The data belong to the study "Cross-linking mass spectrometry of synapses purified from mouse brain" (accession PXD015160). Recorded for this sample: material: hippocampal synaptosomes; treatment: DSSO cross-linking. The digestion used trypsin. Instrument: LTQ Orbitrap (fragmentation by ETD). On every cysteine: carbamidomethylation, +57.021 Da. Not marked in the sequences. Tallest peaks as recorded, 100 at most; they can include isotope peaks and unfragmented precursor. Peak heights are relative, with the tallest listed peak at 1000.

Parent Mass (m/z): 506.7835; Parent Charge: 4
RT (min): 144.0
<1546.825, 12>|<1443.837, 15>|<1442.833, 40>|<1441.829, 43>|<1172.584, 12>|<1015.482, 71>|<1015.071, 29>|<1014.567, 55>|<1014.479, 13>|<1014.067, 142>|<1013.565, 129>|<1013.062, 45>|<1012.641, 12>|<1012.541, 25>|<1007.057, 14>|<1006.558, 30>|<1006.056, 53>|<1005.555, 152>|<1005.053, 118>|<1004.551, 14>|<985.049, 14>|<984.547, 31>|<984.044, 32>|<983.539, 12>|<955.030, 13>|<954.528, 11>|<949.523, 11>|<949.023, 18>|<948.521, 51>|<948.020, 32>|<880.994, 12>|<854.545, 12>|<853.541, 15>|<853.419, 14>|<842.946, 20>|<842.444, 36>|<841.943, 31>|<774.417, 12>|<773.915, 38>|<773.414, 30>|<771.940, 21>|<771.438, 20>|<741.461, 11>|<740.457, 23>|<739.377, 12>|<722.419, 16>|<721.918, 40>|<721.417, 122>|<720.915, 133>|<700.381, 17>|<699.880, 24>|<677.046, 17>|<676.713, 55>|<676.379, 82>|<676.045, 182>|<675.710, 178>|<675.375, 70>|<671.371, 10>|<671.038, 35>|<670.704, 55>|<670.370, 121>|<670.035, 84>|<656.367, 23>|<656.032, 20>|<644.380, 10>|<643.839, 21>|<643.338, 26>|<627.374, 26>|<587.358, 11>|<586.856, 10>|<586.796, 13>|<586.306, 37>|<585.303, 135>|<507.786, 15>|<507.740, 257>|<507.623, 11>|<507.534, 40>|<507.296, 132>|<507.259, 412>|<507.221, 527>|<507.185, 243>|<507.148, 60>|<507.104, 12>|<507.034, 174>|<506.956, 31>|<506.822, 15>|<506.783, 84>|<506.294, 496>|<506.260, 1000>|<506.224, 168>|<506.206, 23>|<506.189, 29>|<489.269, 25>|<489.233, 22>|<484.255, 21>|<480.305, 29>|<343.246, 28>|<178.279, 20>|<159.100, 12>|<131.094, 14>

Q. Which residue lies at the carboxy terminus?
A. That is lysine (K).

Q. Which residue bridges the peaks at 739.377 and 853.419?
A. The gap amounts to 114.042; the matching residue is asparagine (N) at residue mass 114.043.

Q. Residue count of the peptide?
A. Peptide length = 17 residues.

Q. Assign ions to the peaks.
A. 131.094 -> z1 | 343.246 -> z3 | 480.305 -> z4 | 484.255 -> c4 | 506.783 -> precursor++++ | 507.034 -> precursor++++ isotope | 585.303 -> c5 | 586.306 -> c5 isotope | 586.796 -> c10++ | 586.856 -> z9++ | 587.358 -> z9++ isotope | 627.374 -> z5 | 643.338 -> c11++ | 643.839 -> c11++ isotope | 675.375 -> precursor+++ | 699.880 -> c12++ | 700.381 -> c12++ isotope | 720.915 -> z12++ | 721.417 -> z12++ isotope | 721.918 -> z12++ 2nd isotope | 722.419 -> z12++ 3rd isotope | 739.377 -> c7 | 740.457 -> z6 | 741.461 -> z6+H | 771.438 -> z13++ | 771.940 -> z13++ isotope | 773.414 -> c13++ | 773.915 -> c13++ isotope | 774.417 -> c13++ 2nd isotope | 841.943 -> c14++ | 842.444 -> c14++ isotope | 842.946 -> c14++ 2nd isotope | 853.419 -> c8 | 853.541 -> z7 | 854.545 -> z7+H | 948.020 -> c16++ | 948.521 -> c16++ isotope | 949.023 -> c16++ 2nd isotope | 949.523 -> c16++ 3rd isotope | 1172.584 -> c10 | 1441.829 -> z12+H | 1442.833 -> z12+H isotope | 1443.837 -> z12+H 2nd isotope

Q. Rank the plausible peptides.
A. TFAFTGPNRYLLFHLVK (prob. 99%)

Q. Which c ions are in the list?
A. c4, c5, c7, c8, c10, c11, c12, c13, c14 and c16.

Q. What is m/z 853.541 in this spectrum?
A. m/z 853.541 is due to z7, that is, the last 7 residues (LLFHLVK), charge 1+.

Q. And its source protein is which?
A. NADH dehydrogenase [ubiquinone] 1 alpha subcomplex subunit 9, mitochondrial (Ndufa9, Q9DC69), residues 262 to 278.